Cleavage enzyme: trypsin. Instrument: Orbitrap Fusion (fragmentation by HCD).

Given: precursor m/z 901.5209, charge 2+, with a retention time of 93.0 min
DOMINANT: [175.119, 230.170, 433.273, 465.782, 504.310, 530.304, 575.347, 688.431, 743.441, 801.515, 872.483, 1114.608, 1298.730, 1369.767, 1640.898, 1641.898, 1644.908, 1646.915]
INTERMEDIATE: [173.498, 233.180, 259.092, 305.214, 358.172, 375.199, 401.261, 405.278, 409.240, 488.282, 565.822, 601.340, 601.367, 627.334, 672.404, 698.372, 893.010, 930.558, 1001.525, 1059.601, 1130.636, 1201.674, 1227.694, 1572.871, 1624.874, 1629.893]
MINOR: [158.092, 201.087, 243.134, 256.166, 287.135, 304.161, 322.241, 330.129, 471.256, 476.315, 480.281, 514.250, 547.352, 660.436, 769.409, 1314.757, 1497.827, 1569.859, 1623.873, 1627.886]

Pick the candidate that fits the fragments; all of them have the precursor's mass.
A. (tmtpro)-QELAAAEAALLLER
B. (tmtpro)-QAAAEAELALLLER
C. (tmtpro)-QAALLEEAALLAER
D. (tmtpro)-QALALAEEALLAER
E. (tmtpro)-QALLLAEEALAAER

Option C. The number of matched b and y ions is 4 for A, 8 for B, 23 for C, 17 for D and 7 for E.

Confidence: 0.99
Fragment matches:
y1-NH3: 158.092
y1: 175.119
internal EA: 201.087
internal LE: 243.134
internal AAL: 256.166
internal EE: 259.092
y2-NH3: 287.135
y2: 304.161
whole tag: 305.214
internal EEA: 330.129
y3-NH3: 358.172
y3: 375.199
a1: 405.278
b1: 433.273
y4-NH3: 471.256
a2: 476.315
y4: 488.282
b2: 504.310
a3: 547.352
b3: 575.347
y5: 601.367
a4: 660.436
y6: 672.404
b4: 688.431
y7: 743.441
b5: 801.515
y8: 872.483
precursor-NH3 2+: 893.010
b6: 930.558
y9: 1001.525
b7: 1059.601
y10: 1114.608
b8: 1130.636
b9: 1201.674
y11: 1227.694
y12: 1298.730
b10: 1314.757
y13: 1369.767